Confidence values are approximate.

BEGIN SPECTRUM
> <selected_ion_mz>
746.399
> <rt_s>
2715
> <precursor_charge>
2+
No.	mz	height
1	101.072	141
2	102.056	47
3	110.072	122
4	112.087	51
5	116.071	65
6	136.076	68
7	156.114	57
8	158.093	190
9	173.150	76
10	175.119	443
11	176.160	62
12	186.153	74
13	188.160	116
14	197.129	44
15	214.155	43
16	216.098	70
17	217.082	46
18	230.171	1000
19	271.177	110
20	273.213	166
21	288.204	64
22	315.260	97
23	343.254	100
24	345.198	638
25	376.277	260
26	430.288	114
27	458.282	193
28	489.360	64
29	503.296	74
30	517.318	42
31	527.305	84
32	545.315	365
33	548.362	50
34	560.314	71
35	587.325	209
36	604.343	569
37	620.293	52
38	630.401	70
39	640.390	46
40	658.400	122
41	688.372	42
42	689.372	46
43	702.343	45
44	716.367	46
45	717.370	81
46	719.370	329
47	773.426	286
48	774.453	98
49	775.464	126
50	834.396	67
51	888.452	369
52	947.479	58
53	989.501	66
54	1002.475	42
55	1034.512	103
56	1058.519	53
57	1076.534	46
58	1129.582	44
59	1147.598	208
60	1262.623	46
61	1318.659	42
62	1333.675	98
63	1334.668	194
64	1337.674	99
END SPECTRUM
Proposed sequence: [TMT6plex]-DLSIDDTSQIR, 99%
Molecular formula: C59[13C]4H107N16[15N]O24
Monoisotopic mass: 1490.7779 Da
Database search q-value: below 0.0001
Neutral mass: 1490.783 Da
Order not shown by the fragments: none
Ions assigned:
230.171 → intact tag
345.198 → b1
604.343 → y5
175.119 → y1
888.452 → b6
545.315 → b3
719.370 → y6
773.426 → b5
1147.598 → y10
458.282 → b2
158.093 → y1-NH3
101.072 → immonium Q
658.400 → b4
430.288 → a2
271.177 → y2-NH3
1034.512 → y9
527.305 → b3-H2O
503.296 → y4
630.401 → a4
216.098 → int. SQ
834.396 → y7
989.501 → b7
288.204 → y2
947.479 → y8
1058.519 → b8-H2O
112.087 → immonium R-NH3
217.082 → int. DT
640.390 → b4-H2O
1076.534 → b8
702.343 → y6-NH3
1129.582 → y10-H2O
517.318 → a3

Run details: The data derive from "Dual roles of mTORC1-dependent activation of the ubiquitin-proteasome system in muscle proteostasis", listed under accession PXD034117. The biological source of the sample is Mus musculus. Experimental condition: material: skeletal muscle. Proteolysis: trypsin. Instrument | Q Exactive HF.